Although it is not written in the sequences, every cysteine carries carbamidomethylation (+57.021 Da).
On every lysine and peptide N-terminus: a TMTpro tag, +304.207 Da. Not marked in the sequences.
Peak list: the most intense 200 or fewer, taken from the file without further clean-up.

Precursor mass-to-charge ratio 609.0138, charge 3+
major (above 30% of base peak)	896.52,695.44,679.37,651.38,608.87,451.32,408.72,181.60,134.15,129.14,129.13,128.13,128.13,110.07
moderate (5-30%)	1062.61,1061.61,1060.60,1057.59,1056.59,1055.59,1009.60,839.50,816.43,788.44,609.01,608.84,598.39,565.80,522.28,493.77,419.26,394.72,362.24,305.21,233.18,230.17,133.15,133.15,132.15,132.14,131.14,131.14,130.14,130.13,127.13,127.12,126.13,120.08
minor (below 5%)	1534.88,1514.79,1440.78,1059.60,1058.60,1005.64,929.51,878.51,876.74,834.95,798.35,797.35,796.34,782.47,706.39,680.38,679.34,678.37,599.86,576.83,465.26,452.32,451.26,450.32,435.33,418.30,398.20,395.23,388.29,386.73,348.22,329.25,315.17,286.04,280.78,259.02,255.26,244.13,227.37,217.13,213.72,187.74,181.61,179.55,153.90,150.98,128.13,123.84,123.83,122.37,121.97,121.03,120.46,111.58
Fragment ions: imm(H) = 110.07; imm(F) = 120.08; reporter = 126.13; reporter = 127.12; reporter = 127.13; reporter = 128.13; reporter = 128.13; reporter = 128.13; reporter = 129.13; reporter = 129.14; reporter = 130.13; reporter = 130.14; reporter = 131.14; reporter = 131.14; reporter = 132.14; reporter = 132.15; reporter = 133.15; reporter = 133.15; reporter = 134.15; intact tag = 305.21; int IGGS = 315.17; y3²⁺ = 348.22; b1 = 362.24; b5²⁺ = 408.72; b2 = 419.26; y1 = 451.32; y1 isotope = 452.32; b6²⁺ = 465.26; b7²⁺ = 493.77; b8²⁺ = 522.28; b9²⁺ = 565.80; y2 = 598.39; precursor³⁺ = 609.01; a4 = 651.38; b4 = 679.37; b4 isotope = 680.38; y3 = 695.44; y4 = 782.47; a5 = 788.44; b5 = 816.43; y5 = 839.50; y6-H2O = 878.51; y6 = 896.52; b6 = 929.51; y7 = 1009.60
Candidate peptides:
- GGPYHIGGSPFK, probability 0.99
Share of listed intensity explained: 72%
Bonds covered: 10 of 11
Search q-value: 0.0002
From protein: Filamin-A (Flna, Q8BTM8)
Residues: 2502-2513
Neutral mass: 1824.020 Da
Specificity: one end was not made by the enzyme

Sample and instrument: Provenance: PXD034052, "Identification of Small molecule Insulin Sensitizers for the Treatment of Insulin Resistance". Organism(s): Mus musculus. Recorded for this sample: multiplex: pooled TMTpro-16plex channels of mixed experimental conditions. Cleaved with trypsin. Peptides were fragmented with HCD and the spectra were recorded on Orbitrap Eclipse.